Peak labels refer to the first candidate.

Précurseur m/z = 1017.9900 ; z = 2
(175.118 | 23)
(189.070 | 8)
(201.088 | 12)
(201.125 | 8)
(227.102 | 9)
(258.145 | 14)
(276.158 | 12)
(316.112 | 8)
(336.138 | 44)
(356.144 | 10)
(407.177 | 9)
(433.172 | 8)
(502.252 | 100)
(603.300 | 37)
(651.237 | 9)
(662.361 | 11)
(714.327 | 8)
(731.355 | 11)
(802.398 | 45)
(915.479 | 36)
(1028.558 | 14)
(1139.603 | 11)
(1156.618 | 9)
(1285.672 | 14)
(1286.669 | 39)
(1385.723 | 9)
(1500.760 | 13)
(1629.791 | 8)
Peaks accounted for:
276.158 y2 +EK
502.252 y4 +PE
603.300 y5 +T
731.355 y6 +Q
802.398 y7 +A
915.479 y8 +L
1028.558 y9 +I
1156.618 y10 +Q
1285.672 y11 +E
189.070 b2 +MG
336.138 b3 +F
407.177 b4 +A
651.237 b6 +ED
258.145 y2-H2O
714.327 y6-NH3
1139.603 y10-NH3
201.088 internal-AE
227.102 internal-PE
316.112 internal-AED
356.144 internal-PEE
Leading candidate: MGFAEDVEQILAQTPEEK
Confidence: very strong
Runners-up: none
Modifications: none; Chemical formula: C88H139N21O32S; Share of listed intensity explained: 78%; Bond coverage: 13 of 17; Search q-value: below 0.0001; Precursor neutral mass: 2033.965 Da; Residues whose order the peaks leave open: M1-G2, E5-D6, P15-E16, E17-K18

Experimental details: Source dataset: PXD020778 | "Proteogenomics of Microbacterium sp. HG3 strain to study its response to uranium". Source organism: Microbacterium sp. The sample: strain: HG3. The enzyme used for digestion was trypsin. The instrument in this experiment was Q Exactive HF.